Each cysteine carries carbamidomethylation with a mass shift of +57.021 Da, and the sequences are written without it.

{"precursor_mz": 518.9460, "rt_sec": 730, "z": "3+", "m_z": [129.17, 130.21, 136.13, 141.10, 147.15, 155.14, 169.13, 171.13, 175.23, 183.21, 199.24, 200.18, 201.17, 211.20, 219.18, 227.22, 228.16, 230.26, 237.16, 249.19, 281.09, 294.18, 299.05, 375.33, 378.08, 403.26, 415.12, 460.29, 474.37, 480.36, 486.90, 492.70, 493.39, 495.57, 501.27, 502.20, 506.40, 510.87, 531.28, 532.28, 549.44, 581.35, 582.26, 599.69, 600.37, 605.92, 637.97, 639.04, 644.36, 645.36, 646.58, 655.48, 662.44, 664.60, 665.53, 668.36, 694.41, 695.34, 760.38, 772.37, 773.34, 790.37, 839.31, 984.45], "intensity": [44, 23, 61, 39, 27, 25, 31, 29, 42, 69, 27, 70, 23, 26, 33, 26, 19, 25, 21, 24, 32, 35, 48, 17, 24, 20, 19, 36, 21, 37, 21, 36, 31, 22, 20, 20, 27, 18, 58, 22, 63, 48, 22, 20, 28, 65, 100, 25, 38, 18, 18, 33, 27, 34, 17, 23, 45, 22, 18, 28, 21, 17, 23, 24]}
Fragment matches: 175.23 = y1 +R; 403.26 = y3 +VE; 531.28 = y4 +K; 668.36 = y5 +H; 984.45 = y8 +SQT; 492.70 = y8++; 549.44 = y9++ +L; 599.69 = y10++ +T; 664.60 = y11++ +E; 211.20 = b2-NH3; 200.18 = a2; 532.28 = y4 isotope
Rank 1: NLETLSQTHKVER
Estimated confidence: near certain, 99%
Mods: none
Chemical formula: C65H111N21O23
Monoisotopic mass: 1553.8162 Da
Precursor error: +0.0 ppm
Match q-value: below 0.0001
Protein match: tRNA/tmRNA (uracil-C(5))-methyltransferase (trmA, Q8X723)
Order not shown by the fragments: N1-L2, S6-T8, V11-E12

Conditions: Organism of origin: Escherichia coli. Sample details: material: cell pellet; medium: Mueller-Hinton II broth; time: overnight culture. The digesting enzyme was trypsin. Mass spectrometer Orbitrap Fusion Lumos, fragmentation HCD. Low-resolution MS/MS; allow 0.5 m/z on fragment masses.